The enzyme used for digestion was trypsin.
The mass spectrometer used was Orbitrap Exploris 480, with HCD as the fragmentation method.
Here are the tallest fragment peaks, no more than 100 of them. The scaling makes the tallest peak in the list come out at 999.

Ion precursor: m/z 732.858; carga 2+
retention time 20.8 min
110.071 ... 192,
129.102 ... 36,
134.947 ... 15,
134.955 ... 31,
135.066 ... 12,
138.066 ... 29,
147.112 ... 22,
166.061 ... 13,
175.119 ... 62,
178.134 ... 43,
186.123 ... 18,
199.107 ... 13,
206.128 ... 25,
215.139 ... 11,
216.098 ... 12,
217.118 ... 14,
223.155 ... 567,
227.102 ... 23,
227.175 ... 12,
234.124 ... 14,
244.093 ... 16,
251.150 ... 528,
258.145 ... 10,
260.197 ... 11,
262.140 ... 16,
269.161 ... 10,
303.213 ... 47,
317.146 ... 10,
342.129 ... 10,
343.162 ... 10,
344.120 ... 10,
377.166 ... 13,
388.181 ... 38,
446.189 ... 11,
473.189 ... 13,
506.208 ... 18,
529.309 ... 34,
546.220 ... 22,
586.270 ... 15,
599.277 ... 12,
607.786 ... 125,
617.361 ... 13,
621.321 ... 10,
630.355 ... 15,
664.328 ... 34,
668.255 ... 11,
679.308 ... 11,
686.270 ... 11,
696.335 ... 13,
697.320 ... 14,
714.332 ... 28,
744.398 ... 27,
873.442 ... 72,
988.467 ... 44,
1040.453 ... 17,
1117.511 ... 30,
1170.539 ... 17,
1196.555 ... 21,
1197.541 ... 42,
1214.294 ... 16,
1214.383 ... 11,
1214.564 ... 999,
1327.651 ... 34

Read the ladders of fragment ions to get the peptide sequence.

In neutral form, the 2+ precursor at m/z 732.858 has a mass of 1463.701 Da.

In the y series, reading runs from the C-terminus and begins at water plus a proton (19.018):
y1 175.119: +156.101 = R
y2 303.213: +128.094 = K
y4 529.309: +226.096 = perhaps E + P (order unknown)
y5 630.355: +101.046 = T
y6 744.398: +114.043 = N
y7 873.442: +129.044 = E
y8 988.467: +115.025 = D
y9 1117.511: +129.044 = E
y10 1214.564: +97.053 = P
y11 1327.651: +113.087 = L/I
Last y -> MH+ (whole peptide): 137.06 = H

What the steps support is HLPEDENT{226.096}KR; they leave the rest open. L is written for L/I.

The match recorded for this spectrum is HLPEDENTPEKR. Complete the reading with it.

- PE: calculated 226.095, observed 226.096
The whole peptide comes to 1463.700 Da, against 1463.701 measured.

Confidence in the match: 99%
Ions assigned: y(10) = 1214.564, a(2) = 223.155, b(2) = 251.150, imm. H = 110.071, y(10) 2+ = 607.786, y(7) = 873.442, y(1) = 175.119, y(2) = 303.213, y(8) = 988.467, y(10)-NH3 = 1197.541, y(11) = 1327.651, y(11) 2+ = 664.328, y(4) = 529.309, y(9) = 1117.511, y(6) = 744.398, internal PE = 227.102, y(10)-H2O = 1196.555, internal EN = 244.093, y(5) = 630.355, internal TP = 199.107, y(10)-NH3 2+ = 599.277, internal NT = 216.098, internal PED = 342.129, internal EK = 258.145